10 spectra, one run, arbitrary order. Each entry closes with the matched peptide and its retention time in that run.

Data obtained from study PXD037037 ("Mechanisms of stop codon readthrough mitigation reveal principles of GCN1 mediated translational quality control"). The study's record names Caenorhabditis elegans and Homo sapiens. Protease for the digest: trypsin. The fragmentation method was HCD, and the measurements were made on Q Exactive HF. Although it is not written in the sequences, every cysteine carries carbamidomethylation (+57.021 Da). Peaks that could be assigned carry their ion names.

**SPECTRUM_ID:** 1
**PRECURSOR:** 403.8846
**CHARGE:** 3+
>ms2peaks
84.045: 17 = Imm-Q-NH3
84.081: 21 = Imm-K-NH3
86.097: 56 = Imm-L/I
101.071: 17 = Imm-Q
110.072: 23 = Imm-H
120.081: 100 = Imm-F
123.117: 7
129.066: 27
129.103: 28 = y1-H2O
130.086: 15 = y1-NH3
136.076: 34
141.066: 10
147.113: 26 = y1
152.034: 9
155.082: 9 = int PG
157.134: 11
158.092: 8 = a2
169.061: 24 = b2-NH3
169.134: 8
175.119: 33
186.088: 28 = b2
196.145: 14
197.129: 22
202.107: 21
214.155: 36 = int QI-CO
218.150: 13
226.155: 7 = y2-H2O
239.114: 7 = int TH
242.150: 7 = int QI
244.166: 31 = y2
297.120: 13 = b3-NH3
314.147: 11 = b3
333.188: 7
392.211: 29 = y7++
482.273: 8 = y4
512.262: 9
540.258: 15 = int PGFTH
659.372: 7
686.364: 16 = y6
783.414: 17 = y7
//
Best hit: GQQIPGFTHPK
Probability: 99%
Eluted at 49.5 min

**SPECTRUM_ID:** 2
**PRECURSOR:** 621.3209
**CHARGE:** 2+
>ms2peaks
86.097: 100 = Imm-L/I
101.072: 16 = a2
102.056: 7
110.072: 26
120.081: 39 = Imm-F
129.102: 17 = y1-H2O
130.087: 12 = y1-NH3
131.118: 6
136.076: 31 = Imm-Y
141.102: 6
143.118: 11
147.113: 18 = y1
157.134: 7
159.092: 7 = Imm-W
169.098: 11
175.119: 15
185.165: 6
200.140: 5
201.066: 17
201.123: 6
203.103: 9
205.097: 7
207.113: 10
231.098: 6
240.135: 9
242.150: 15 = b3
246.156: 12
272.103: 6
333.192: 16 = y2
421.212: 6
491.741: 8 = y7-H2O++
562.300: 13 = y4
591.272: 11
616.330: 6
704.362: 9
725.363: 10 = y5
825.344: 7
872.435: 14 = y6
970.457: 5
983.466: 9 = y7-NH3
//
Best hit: AGIQFYTQWK
Probability: 99%
Eluted at 112.1 min

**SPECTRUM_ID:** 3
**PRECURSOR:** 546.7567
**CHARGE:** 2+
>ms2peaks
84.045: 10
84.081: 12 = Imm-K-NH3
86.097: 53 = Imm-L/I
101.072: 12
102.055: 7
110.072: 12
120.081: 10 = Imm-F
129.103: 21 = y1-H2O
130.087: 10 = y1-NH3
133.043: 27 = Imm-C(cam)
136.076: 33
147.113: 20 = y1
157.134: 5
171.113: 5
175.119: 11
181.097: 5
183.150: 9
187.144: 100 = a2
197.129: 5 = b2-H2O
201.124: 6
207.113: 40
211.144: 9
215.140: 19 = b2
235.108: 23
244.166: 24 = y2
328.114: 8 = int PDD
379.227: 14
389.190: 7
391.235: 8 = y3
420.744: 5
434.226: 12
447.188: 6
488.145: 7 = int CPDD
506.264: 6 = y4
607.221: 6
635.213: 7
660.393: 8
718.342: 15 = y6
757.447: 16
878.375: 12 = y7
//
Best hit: TICPDDFPK
Probability: 99%
Eluted at 71.6 min

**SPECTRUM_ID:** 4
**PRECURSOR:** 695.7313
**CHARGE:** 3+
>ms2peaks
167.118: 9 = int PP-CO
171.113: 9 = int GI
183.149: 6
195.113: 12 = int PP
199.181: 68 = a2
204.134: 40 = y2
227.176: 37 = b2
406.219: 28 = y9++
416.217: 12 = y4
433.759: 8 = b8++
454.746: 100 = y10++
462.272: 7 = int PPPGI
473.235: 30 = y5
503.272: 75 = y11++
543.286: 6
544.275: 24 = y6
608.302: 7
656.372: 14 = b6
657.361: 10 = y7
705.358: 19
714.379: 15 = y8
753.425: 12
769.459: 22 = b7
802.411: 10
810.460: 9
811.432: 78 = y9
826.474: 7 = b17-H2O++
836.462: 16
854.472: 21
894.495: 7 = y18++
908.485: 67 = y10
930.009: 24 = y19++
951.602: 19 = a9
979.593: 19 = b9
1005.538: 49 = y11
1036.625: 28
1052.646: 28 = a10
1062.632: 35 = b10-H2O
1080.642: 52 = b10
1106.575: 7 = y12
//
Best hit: LLASDRLPITPPPGIAGPDGK
Probability: 99%
Eluted at 127.7 min

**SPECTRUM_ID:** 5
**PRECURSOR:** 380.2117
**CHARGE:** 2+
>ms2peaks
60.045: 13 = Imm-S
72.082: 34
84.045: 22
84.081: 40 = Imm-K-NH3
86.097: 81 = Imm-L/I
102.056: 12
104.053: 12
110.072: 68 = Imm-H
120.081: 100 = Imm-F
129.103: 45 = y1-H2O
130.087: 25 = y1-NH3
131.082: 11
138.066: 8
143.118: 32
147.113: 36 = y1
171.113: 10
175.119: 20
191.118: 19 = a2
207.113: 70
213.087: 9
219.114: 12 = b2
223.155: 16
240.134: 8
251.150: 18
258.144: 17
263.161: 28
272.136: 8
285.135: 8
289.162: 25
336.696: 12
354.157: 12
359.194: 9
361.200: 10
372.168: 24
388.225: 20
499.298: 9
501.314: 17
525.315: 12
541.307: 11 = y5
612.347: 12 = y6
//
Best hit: FALGHSK
Probability: 90%
Eluted at 20.0 min

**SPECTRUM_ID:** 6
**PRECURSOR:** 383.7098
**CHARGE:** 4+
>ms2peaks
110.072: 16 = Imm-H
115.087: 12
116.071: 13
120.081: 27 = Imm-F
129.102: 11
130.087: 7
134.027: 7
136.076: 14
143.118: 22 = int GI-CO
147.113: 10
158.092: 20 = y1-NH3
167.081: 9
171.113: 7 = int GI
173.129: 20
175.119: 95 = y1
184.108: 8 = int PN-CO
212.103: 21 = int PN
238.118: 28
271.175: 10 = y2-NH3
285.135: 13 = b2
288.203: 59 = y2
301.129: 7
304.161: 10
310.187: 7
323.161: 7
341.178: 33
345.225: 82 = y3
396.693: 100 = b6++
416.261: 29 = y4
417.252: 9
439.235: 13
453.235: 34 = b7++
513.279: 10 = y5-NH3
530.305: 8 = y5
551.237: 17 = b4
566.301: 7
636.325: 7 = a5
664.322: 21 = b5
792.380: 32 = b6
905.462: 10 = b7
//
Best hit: FHEHLQLPNAGIR
Probability: 99%
Eluted at 77.2 min

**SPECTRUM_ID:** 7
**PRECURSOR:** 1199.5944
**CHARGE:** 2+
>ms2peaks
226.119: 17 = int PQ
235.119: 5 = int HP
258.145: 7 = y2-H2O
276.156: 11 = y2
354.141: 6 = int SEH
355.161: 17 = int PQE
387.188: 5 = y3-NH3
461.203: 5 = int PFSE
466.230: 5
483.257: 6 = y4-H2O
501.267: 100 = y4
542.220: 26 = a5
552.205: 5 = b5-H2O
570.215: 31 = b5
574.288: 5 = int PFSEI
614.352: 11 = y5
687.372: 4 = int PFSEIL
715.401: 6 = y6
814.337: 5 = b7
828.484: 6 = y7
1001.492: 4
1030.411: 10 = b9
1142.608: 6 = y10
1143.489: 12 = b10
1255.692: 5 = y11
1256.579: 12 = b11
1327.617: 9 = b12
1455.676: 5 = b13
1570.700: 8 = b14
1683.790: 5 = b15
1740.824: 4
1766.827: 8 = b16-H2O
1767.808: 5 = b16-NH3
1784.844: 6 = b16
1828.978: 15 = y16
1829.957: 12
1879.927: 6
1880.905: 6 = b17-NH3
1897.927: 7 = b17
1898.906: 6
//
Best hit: TDSEHPFSEILAQDLTLPQEK
Probability: 99%
Eluted at 141.2 min

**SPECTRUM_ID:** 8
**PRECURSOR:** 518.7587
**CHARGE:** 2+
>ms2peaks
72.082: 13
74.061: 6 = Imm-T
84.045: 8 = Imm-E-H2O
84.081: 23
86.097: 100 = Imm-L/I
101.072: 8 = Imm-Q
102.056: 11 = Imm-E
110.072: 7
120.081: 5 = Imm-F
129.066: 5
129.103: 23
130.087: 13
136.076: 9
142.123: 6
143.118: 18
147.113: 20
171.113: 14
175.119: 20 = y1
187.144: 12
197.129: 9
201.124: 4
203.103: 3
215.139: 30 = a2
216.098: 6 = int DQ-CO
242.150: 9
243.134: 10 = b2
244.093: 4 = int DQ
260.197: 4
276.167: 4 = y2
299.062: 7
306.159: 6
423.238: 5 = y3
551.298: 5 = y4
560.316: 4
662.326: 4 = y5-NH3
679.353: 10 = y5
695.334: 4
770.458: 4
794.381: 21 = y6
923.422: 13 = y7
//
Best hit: IEDQQFTR
Probability: 99%
Eluted at 35.6 min

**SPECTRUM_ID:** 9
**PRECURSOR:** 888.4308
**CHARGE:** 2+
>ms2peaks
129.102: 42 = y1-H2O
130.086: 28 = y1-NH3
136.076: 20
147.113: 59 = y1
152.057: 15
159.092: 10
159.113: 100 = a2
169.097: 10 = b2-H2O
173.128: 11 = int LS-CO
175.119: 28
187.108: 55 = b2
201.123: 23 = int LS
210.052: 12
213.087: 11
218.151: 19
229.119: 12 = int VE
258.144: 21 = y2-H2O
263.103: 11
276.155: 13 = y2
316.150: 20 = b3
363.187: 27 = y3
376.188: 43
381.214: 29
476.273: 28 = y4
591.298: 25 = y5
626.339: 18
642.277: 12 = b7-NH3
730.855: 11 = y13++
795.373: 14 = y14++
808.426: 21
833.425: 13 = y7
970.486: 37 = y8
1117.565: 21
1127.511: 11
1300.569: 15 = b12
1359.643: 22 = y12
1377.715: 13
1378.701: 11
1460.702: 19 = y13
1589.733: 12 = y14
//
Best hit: SVETGNAFHEIDLSEK
Probability: 99%
Eluted at 88.5 min

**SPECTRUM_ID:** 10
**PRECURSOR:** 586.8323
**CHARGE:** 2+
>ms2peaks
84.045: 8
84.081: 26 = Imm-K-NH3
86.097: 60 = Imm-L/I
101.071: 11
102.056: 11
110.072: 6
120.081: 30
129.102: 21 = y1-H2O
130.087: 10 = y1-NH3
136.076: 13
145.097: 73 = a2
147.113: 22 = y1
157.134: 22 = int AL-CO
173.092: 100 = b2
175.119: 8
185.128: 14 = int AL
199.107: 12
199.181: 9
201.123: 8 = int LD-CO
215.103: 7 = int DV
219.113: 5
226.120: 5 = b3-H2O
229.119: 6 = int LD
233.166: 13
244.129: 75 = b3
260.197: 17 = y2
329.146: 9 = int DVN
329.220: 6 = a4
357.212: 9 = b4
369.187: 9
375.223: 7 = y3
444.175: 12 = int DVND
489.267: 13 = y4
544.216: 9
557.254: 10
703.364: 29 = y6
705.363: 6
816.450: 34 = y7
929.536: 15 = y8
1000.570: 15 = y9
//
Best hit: TAALLDVNDLK
Probability: 99%
Eluted at 107.4 min